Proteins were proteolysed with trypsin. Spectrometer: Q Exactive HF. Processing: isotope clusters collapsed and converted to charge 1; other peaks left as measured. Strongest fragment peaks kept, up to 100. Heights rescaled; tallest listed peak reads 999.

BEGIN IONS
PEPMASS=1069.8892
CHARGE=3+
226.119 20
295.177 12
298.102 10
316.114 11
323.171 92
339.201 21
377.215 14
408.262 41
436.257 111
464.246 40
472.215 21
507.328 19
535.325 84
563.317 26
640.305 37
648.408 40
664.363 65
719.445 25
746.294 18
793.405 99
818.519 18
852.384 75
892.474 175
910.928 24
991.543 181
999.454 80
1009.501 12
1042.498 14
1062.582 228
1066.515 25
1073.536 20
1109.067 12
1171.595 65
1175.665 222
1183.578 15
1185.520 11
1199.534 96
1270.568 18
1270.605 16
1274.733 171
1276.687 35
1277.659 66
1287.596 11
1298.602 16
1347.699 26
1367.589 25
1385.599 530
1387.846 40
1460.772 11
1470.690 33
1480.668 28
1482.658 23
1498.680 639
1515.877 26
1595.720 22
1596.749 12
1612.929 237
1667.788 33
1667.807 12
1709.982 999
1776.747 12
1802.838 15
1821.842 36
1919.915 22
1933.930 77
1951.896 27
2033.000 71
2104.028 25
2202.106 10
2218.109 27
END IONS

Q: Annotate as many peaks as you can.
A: internal-PQ = 226.119, b3-H2O = 298.102, b3 = 316.114, internal-PPQ = 323.171, internal-PQI = 339.201, y3 = 377.215, internal-LPPQ = 436.257, y4 = 464.246, b4 = 472.215, internal-PPQIV = 535.325, y5 = 563.317, b6 = 640.305, internal-PPQIVL = 648.408, y6 = 664.363, y7 = 793.405, b8 = 852.384, y8 = 892.474, b17(2+) = 910.928, y9 = 991.543, b9 = 999.454, y10 = 1062.582, b20(2+) = 1073.536, b21(2+) = 1109.067, y11 = 1175.665, b11 = 1199.534, b12 = 1270.568, y12 = 1274.733, b13-H2O = 1367.589, b13 = 1385.599, a14 = 1470.690, b14-H2O = 1480.668, b14 = 1498.680, y14 = 1515.877, y15 = 1612.929, y16 = 1709.982, b17-H2O = 1802.838, b18 = 1933.930, b19 = 2033.000

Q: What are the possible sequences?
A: AEDRPAPDFAEADLPPQIVLAVVETVSTTR
Confidence in the match: firm

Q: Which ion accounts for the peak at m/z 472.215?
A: m/z 472.215 is labelled b4, which refers to the first 4 residues (AEDR), charge 1+.

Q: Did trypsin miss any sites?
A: No.

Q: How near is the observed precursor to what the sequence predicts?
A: The expected m/z is 1069.8893, making the error 0.0 ppm.